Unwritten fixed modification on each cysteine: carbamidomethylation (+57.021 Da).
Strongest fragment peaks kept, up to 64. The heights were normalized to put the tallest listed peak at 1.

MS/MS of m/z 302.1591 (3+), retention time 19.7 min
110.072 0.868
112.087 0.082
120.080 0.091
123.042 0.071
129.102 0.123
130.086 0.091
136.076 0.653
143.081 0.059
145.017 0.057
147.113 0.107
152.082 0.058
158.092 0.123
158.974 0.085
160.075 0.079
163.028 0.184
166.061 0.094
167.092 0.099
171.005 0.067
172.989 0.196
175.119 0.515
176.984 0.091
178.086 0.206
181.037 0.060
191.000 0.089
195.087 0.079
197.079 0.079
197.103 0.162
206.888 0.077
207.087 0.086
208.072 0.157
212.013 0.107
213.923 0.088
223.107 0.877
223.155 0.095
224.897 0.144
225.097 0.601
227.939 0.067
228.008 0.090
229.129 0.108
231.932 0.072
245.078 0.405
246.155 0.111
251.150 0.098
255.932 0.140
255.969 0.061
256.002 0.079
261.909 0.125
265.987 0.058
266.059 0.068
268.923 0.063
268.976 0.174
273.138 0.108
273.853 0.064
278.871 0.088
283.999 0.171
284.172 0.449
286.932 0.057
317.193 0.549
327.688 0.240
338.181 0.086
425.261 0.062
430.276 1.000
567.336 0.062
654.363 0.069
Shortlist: {"SYSHLAAR": "very high, 99%"}
Modifications: none
Elemental formula: C39H61N13O12
Calculated mass: 903.4563 Da
Share of listed intensity explained: 60%
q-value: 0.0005
Measured neutral mass: 903.455 Da
Specificity: one end was not made by the enzyme
Residues the ladder does not order: S1-Y2
Fragment ions: {"110.072": "H immonium", "112.087": "R-NH3 immonium", "136.076": "Y immonium", "143.081": "internal-AA", "158.092": "y1-NH3", "175.119": "y1", "197.103": "internal-SH-CO", "207.087": "internal-SH-H2O", "223.107": "a2", "223.155": "internal-HL-CO", "225.097": "internal-SH", "229.129": "y2-NH3", "246.155": "y2", "251.150": "internal-HL", "284.172": "y5++", "317.193": "y3", "327.688": "y6++", "338.181": "internal-SHL", "430.276": "y4", "567.336": "y5", "654.363": "y6"}

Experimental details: Cleavage enzyme: trypsin. Measured on Q Exactive HF (HCD).